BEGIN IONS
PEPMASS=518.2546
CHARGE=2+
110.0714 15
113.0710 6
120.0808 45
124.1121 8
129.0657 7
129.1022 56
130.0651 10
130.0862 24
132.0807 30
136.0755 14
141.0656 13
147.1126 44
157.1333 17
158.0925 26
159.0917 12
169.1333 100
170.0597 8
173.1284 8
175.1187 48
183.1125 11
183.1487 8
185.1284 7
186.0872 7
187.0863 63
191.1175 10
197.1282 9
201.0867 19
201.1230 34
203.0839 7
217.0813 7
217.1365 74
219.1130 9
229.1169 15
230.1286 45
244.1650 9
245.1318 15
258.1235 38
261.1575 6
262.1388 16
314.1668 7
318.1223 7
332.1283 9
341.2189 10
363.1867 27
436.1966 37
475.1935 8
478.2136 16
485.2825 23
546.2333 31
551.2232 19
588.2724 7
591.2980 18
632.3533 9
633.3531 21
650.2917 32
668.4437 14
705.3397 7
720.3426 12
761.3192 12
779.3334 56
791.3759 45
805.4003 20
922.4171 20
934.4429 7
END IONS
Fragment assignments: y1 = 147.1126; y2 = 262.1388; y3 = 363.1867; y4 = 478.2136; y5 = 591.2980; y6 = 720.3426; y7 = 791.3759; y8 = 922.4171; b2 = 245.1318; y1-H2O = 129.1022; y1-NH3 = 130.0862; a2 = 217.1365; int. MAE = 332.1283
What it could be:
* IMAELDTDK, firm, 99%
Chemical formula: C43H74N10O17S; Error: -0.7 ppm; Bonds covered: 8 of 8; Observed mass: 1034.495 Da; Order not fixed by the main ion series: none

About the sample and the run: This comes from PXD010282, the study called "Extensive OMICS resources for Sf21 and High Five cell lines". Species in the dataset: Spodoptera frugiperda and Trichoplusia ni. Sample conditions: strain: Sf21; material: cells; extract: tryptic peptides, high pH reversed-phase prefractionated; method: MaxQuant Andromeda peak list, HCD FTMS. Enzyme used for proteolysis: trypsin. Multiply charged fragments may be listed at their singly charged m/z, since the data were charge-deconvoluted.